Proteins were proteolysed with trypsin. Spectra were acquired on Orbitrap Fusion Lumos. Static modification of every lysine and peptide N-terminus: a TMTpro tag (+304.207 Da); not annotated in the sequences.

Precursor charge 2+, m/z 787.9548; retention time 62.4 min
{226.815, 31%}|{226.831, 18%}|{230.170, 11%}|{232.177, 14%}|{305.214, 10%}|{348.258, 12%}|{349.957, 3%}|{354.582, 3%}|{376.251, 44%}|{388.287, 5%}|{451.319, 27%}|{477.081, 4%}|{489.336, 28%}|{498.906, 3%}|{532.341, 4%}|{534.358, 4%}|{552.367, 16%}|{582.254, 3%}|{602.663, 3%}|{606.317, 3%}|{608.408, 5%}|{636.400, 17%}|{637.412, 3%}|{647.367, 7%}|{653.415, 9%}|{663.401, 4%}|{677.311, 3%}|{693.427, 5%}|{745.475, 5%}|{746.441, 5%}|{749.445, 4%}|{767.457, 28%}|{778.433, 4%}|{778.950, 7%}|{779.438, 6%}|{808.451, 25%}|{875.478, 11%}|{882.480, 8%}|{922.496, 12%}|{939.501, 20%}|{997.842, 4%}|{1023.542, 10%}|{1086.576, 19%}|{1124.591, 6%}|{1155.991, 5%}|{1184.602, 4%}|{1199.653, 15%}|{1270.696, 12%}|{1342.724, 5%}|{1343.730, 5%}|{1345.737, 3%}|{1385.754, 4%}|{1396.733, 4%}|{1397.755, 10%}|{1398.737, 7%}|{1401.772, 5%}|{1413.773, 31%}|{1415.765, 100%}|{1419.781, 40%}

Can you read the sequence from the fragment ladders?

Precursor record: m/z 787.9548 | charge 2+ | neutral mass 1573.895 Da.

y series from the C-terminal end, starting value H2O + H+ (19.018):
y1 451.319: +432.301 = K(+304.21)
y2 552.367: +101.048 = T
y3 653.415: +101.048 = T
y4 767.457: +114.042 = N
y5 882.480: +115.023 = D
y6 939.501: +57.021 = G
y7 1086.576: +147.075 = F
y8 1199.653: +113.077 = L/I
MH+ minus the last y ion: 375.25 = A with the terminal +304.21

Reading from the N-terminal end, the b series starts at a proton (1.007):
b1 376.251: +375.244 = A with the terminal +304.21
b2 489.336: +113.085 = L/I
b3 636.400: +147.064 = F
b4 693.427: +57.027 = G
b5 808.451: +115.024 = D
b6 922.496: +114.045 = N
b7 1023.542: +101.046 = T
b8 1124.591: +101.049 = T
Between the last b ion and the whole peptide (MH+ - H2O): 432.30 = K(+304.21)

Matched to ALFGDNTTK, 1573.896 Da calc. The steps do not tell L from I, so the letters chosen there are not shown by the ladders.

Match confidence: high
Peak identities:
- 451.319: y1
- 552.367: y2
- 653.415: y3
- 767.457: y4
- 882.480: y5
- 939.501: y6
- 1086.576: y7
- 1199.653: y8
- 376.251: b1
- 489.336: b2
- 636.400: b3
- 693.427: b4
- 808.451: b5
- 922.496: b6
- 1023.542: b7
- 1124.591: b8
- 534.358: y2-18
- 749.445: y4-18
- 348.258: a1
- 608.408: a3
- 778.950: parent-18^2
- 779.438: parent-17^2
- 305.214: intact tag